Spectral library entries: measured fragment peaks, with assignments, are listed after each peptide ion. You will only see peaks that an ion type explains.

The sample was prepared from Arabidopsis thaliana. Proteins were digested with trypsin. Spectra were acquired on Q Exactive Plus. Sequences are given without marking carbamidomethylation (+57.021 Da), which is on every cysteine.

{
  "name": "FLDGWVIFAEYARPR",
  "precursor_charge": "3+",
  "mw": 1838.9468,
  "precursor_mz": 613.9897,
  "msms": [[102.0553,20,"immonium E"],[112.0875,11,"immonium R-NH3"],[120.0802,999,"immonium F"],[136.0755,64,"immonium Y"],[159.0917,151,"immonium W"],[175.1192,64,"y1"],[201.1221,55,"LD-CO internal"],[229.1182,50,"LD internal"],[233.1647,443,"a2"],[244.1062,37,"GW internal"],[261.1583,82,"b2"],[272.1715,40,"y2"],[343.1776,17,"GWV internal"],[359.1320,106,"DGW internal"],[376.1861,19,"b3"],[561.8054,22,"y9^2+"],[611.3386,66,"y10^2+"],[645.3444,19,"y5-NH3"],[704.3762,17,"y11^2+"],[732.8983,95,"y12^2+"],[776.3892,11,"b13-NH3^2+"],[790.4068,151,"y13^2+"],[790.9132,167,"y13^2+ iso1"],[845.4411,17,"y7-NH3"],[846.9354,20,"y14^2+"],[862.4595,17,"y7"],[992.4864,49,"y8-NH3"],[1009.5190,59,"y8"],[1105.5656,17,"y9-NH3"]]
}
Confidence: 0.99